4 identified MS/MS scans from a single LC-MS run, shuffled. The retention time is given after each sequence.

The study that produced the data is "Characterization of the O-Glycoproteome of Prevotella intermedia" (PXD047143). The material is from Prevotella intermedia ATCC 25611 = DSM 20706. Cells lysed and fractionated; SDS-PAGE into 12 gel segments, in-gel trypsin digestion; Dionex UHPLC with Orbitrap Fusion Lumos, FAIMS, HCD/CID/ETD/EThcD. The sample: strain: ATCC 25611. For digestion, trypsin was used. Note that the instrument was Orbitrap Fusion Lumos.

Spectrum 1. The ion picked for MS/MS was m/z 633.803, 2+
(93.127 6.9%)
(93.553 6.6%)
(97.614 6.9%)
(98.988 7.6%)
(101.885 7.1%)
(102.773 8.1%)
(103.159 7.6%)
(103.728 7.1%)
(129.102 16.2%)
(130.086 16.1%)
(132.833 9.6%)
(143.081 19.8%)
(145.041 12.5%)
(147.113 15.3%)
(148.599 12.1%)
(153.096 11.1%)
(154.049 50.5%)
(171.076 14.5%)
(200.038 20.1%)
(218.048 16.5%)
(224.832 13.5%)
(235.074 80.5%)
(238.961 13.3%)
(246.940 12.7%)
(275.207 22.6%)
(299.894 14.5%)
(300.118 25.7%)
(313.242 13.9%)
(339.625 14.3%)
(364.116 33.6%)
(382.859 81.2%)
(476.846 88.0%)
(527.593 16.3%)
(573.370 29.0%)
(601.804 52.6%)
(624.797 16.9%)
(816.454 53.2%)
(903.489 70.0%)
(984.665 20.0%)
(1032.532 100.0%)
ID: SM[Oxidation]ESGAN[Deamidated]ANLKK (high, 95%)
Fragment ions: 147.113 y1+; 275.207 y2+; 573.370 y5+; 816.454 y8+; 903.489 y9+; 1032.532 y10+; 235.074 b2+; 364.116 b3+; 129.102 y1-H2O+; 130.086 y1-NH3+; 171.076 b2-CH4SO+; 300.118 b3-CH4SO+; 601.804 p-CH4SO++; 624.797 p-H2O++
Recorded at 21.1 min

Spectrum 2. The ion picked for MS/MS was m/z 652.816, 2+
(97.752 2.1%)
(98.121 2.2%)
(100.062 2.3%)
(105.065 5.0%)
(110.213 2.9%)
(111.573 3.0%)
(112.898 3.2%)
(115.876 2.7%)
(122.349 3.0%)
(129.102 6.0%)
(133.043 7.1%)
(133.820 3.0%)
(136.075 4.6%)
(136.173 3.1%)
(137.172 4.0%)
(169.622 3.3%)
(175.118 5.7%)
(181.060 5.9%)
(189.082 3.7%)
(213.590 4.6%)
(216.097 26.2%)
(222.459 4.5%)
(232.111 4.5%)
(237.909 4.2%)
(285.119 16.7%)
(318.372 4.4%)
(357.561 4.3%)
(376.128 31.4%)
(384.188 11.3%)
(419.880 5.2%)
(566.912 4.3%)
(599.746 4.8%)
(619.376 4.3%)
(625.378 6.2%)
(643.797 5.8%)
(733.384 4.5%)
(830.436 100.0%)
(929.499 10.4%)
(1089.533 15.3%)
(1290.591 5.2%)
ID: SQC[Carbamidomethyl]VPISDKDR (very high, 99%)
Fragment ions: 175.118 y1+; 733.384 y6+; 830.436 y7+; 929.499 y8+; 1089.533 y9+; 216.097 b2+; 376.128 b3+; 133.043 C(cam) immonium
Recorded at 20.4 min

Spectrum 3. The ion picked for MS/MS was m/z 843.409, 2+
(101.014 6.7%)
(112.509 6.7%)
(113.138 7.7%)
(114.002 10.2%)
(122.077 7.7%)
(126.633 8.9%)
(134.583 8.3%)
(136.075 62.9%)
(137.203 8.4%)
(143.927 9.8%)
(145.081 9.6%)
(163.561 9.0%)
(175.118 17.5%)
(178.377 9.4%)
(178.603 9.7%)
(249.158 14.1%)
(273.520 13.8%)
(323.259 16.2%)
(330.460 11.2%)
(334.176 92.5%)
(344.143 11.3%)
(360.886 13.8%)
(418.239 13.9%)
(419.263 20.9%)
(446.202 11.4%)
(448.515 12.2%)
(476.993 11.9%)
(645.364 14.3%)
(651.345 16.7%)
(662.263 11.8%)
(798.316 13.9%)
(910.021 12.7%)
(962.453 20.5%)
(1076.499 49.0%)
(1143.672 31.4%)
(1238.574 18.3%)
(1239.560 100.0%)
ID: LGYIYNSN[Deamidated]DNLKDR (high, 85%) / none of these (very low, 15%)
Fragment ions: 175.118 y1+; 418.239 y3+; 645.364 y5+; 962.453 y8+; 1076.499 y9+; 1239.560 y10+; 334.176 b3+; 136.075 Y immonium
Recorded at 31.1 min

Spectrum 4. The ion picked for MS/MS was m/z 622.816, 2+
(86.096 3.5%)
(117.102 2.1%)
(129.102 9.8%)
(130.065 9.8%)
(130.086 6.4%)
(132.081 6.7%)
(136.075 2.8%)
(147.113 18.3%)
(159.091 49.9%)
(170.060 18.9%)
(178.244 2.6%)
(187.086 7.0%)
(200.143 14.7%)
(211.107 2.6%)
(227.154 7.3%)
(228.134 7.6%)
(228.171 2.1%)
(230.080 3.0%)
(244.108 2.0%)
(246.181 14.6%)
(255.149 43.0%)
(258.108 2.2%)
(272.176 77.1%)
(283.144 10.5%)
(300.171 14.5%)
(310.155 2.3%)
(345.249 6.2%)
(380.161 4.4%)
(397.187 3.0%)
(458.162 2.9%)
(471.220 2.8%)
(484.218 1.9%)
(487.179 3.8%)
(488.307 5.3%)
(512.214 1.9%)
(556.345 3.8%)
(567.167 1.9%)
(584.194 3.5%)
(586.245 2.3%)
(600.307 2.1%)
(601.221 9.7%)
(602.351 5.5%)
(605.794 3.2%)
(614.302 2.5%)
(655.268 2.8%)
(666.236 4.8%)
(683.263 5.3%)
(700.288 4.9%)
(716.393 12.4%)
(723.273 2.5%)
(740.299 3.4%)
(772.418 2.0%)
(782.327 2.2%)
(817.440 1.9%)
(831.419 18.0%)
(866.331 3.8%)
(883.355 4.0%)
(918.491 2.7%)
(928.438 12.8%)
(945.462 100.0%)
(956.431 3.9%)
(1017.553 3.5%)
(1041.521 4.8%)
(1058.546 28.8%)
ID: WLNDNNE[Methyl]VVK (high, 90%)
Fragment ions: 147.113 y1+; 246.181 y2+; 345.249 y3+; 488.307 y4+; 602.351 y5+; 716.393 y6+; 831.419 y7+; 945.462 y8+; 1058.546 y9+; 300.171 b2+; 129.102 y1-H2O+; 130.086 y1-NH3+; 228.171 y2-H2O+; 928.438 y8-NH3+; 1041.521 y9-NH3+; 397.187 b3-NH3+; 512.214 b4-NH3+; 740.299 b6-NH3+; 883.355 b7-NH3+; 272.176 a2+; 614.302 p-NH3++; 228.134 LN internal; 258.108 NE[Methyl] internal; 458.162 NDNN internal; 471.220 NNE[Methyl]V internal; 487.179 DNNE[Methyl] internal; 86.096 L/I immonium; 159.091 W immonium
Recorded at 34.4 min